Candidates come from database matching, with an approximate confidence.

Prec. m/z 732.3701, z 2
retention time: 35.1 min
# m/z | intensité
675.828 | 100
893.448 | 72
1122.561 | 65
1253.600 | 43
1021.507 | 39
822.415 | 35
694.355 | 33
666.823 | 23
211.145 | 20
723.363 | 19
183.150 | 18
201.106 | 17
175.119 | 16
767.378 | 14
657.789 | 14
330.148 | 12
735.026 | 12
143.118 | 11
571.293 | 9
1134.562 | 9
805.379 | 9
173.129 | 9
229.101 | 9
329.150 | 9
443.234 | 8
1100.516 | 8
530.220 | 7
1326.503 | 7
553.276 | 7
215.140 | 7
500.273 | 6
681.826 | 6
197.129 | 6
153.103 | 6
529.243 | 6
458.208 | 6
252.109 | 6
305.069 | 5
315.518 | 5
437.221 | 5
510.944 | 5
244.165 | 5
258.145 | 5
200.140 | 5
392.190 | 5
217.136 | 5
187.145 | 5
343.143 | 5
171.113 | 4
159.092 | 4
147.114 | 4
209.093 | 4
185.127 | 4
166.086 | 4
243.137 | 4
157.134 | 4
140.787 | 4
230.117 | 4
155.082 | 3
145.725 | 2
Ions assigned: [(175.119, "y(1)"), (183.150, "a(2)"), (201.106, "int PM-CO"), (211.145, "b(2)"), (229.101, "int PM"), (230.117, "int TQ"), (258.145, "int GSL"), (330.148, "int PMT"), (437.221, "y(3)"), (443.234, "b(4)"), (458.208, "int PMTQ"), (529.243, "int PMTQA"), (553.276, "b(5)-H2O"), (571.293, "b(5)"), (666.823, "y(12)-H2O++"), (675.828, "y(12)++"), (694.355, "y(6)"), (723.363, "p-H2O++"), (805.379, "y(7)-NH3"), (822.415, "y(7)"), (893.448, "y(8)"), (1021.507, "y(9)"), (1122.561, "y(10)"), (1253.600, "y(11)")]
Call: LPMTQAQGSLFDR 0.99
Modifications: none; Formula: C63H102N18O20S; Matched intensity: 72%; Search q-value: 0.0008; Order not fixed by the main ion series: G8-L10, F11-D12

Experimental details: Organism(s): Arabidopsis thaliana. Digest: trypsin.